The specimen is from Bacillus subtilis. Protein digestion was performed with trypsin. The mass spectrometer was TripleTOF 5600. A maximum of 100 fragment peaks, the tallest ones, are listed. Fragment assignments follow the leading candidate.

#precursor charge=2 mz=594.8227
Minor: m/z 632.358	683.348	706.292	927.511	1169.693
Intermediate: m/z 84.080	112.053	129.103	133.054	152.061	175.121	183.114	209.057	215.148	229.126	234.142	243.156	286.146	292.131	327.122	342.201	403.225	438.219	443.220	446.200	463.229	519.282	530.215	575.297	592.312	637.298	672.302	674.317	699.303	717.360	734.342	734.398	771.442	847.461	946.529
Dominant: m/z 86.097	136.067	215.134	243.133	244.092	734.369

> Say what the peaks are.
243.13: b2, 86.10: immonium L/I, 734.37: y6, 175.12: y1, 946.53: y8, 342.20: b3, 637.30: y5

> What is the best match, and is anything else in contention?
LEVLPGYQNR (almost certain, 99%)

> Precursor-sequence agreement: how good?
From the calculated m/z, 594.8222, an error of +0.8 ppm follows.

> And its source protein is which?
Uncharacterized N-acetyltransferase YlbP (ylbP, O34468), residues 85 to 94.

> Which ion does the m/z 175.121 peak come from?
At m/z 175.121: y1, corresponding to the last residue (R), charge 1+.